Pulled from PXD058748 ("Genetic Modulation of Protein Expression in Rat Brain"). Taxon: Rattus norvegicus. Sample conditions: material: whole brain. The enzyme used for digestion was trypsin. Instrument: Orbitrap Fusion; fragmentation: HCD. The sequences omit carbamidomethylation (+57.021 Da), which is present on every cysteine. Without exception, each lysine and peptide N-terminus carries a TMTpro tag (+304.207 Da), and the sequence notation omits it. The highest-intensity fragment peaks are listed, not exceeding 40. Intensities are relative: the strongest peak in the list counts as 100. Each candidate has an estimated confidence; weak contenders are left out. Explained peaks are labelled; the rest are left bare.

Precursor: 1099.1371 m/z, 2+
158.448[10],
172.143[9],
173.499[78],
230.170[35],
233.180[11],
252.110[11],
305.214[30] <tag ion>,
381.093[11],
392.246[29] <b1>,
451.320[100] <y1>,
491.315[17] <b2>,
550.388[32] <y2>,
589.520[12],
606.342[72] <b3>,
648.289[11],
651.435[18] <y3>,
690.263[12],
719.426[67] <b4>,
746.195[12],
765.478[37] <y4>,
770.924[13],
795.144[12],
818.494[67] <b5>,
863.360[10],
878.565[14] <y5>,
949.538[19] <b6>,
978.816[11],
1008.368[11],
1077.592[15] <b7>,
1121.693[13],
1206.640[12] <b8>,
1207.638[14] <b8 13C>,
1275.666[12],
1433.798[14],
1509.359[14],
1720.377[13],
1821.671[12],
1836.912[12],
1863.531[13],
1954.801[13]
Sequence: SVDLVMQELINTVK
How sure: very high, 99%
Other possibilities: none
Modifications: only the fixed ones; Precursor error: -4.0 ppm; Bonds covered: 13 of 13; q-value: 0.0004; Protein's organism: Rattus norvegicus; Residues the ladder does not order: none